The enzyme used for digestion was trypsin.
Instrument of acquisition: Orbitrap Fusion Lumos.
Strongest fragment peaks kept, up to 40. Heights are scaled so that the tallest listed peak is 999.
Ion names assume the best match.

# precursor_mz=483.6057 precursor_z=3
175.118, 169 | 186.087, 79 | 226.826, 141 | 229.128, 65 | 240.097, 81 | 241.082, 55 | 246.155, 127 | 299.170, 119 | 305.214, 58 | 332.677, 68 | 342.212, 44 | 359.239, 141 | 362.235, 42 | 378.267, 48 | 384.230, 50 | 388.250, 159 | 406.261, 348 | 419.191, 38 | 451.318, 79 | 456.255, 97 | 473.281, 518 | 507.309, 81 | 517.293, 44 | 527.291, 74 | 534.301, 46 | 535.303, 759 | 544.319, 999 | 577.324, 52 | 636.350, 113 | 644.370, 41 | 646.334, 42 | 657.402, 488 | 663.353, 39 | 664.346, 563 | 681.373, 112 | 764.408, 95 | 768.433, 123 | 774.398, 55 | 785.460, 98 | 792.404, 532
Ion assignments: y1 (175.118); internal-AN (186.087); y2-NH3 (229.128); y2 (246.155); internal-LAN (299.170); intact tag (305.214); y3-NH3 (342.212); y3 (359.239); a1 (378.267); b1 (406.261); y4-NH3 (456.255); y4 (473.281); a2 (507.309); b2-H2O (517.293); y5-NH3 (527.291); b2 (535.303); y5 (544.319); a3 (636.350); b3-H2O (646.334); y6 (657.402); b3 (664.346); a4 (764.408); y7-NH3 (768.433); b4-H2O (774.398); y7 (785.460); b4 (792.404)
Rank 1: (tmtpro)-TEEQLANIAR [firm]
Mass error: -0.2 ppm
Explained intensity: 85%
Bond coverage: 9 of 9
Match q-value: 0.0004
Residues the ladder does not order: none